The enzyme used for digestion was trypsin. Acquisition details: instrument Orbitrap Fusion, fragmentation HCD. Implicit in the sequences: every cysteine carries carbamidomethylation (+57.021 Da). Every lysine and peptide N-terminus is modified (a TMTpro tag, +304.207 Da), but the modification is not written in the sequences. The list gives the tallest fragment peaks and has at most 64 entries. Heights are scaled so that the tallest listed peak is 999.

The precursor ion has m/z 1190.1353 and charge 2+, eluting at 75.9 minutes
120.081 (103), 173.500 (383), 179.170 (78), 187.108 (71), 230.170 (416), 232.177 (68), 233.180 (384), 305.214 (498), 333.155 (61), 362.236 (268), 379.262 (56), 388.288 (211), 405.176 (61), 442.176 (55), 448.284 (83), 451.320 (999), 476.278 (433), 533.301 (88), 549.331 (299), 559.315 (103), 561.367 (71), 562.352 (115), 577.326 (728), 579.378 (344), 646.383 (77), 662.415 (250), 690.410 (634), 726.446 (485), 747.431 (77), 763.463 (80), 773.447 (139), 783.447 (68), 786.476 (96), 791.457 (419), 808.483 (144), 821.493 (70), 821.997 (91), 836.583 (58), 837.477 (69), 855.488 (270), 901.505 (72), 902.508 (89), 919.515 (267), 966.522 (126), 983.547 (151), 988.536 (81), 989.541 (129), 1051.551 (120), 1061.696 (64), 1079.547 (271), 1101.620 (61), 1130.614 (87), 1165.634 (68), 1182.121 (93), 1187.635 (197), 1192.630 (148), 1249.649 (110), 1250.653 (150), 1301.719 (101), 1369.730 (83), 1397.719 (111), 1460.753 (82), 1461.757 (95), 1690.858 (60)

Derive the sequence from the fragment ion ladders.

In neutral form, the 2+ precursor at m/z 1190.1353 has a mass of 2378.256 Da.

y series, C-terminal end first, starting from the mass of water plus a proton (19.018):
y1 451.320: +432.302 = K(+304.21)
y2 579.378: +128.058 = Q
y3 726.446: +147.068 = F
y4 855.488: +129.042 = E
y5 983.547: +128.059 = Q
y6 1130.614: +147.067 = F
y7 1187.635: +57.021 = G
y9 1460.753: +273.118 = a gap that fits C(+57.02) + L/I, or S + W (order open)
Final y -> MH+: 918.51 = an unresolved gap

b ions, from the N-terminus, starting at a proton (1.007):
b1 362.236: +361.229 = G with the terminal +304.21
b2 476.278: +114.042 = N
b3 577.326: +101.048 = T
b4 690.410: +113.084 = L/I
b5 791.457: +101.047 = T
b6 919.515: +128.058 = Q
b7 1079.547: +160.032 = C(+57.02)
b8 1192.630: +113.083 = L/I
b9 1249.649: +57.019 = G

So the match is GNTLTQCLGFQEFQK, and its mass works out to 2378.255 Da. Caveat: nothing in these steps tells L from I.

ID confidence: very high
Ions assigned:
F immonium: 120.081
tag ion: 305.214
int GFQ: 333.155
b1: 362.236
int FQE: 405.176
a2: 448.284
y1: 451.320
b2: 476.278
a3: 549.331
b3-H2O: 559.315
y2-H2O: 561.367
y2-NH3: 562.352
b3: 577.326
y2: 579.378
a4: 662.415
b4: 690.410
y3: 726.446
a5: 763.463
b5-H2O: 773.447
b5: 791.457
y4-H2O: 837.477
y4: 855.488
b6-H2O: 901.505
b6: 919.515
y5-NH3: 966.522
y5: 983.547
a7: 1051.551
b7: 1079.547
y6: 1130.614
y7: 1187.635
b8: 1192.630
b9: 1249.649
b9 13C: 1250.653
y9: 1460.753
y9 13C: 1461.757